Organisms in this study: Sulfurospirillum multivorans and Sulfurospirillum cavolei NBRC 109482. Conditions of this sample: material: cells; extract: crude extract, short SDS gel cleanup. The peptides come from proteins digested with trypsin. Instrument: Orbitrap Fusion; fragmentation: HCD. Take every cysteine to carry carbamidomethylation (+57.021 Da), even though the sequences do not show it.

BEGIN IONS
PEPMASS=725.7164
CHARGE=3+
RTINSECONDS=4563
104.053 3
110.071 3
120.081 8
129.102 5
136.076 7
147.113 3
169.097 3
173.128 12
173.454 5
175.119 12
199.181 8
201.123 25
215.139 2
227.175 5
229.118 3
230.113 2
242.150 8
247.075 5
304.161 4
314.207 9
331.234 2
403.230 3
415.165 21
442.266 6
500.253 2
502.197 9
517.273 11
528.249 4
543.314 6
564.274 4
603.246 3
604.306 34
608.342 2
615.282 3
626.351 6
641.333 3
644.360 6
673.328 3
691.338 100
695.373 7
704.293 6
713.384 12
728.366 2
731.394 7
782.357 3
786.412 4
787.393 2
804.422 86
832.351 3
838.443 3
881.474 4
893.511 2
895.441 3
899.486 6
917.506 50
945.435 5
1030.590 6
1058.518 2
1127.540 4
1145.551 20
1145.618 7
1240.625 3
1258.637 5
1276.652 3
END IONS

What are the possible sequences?
SLLQTTSPAMDILISSNVER (99%)

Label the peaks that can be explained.
M immonium 104.053
internal PA 169.097
a2 173.128
y1 175.119
internal LL-CO 199.181
b2 201.123
internal LL 227.175
internal DI 229.118
internal QT 230.113
internal LQ 242.150
internal MD 247.075
y2 304.161
b3 314.207
y3 403.230
internal PAMD 415.165
b4 442.266
y4 517.273
internal PAMDI 528.249
b5 543.314
y5 604.306
b6-H2O 626.351
internal PAMDIL 641.333
b6 644.360
y6-H2O 673.328
y6 691.338
b7-H2O 713.384
b7 731.394
y7-H2O 786.412
y7-NH3 787.393
y7 804.422
b9-H2O 881.474
b9 899.486
y8 917.506
y9 1030.590
b11-H2O 1127.540
b11 1145.551
y10 1145.618
b12-H2O 1240.625
b12 1258.637
y11 1276.652

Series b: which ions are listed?
b2, b3, b4, b5, b6, b7, b9, b11 and b12.

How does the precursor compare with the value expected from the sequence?
Calculated m/z: 725.7157; error: +1.0 ppm.

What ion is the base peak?
The peak at m/z 691.338 is y6: the last 6 residues (SSNVER), charge 1+.

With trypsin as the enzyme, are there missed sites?
None.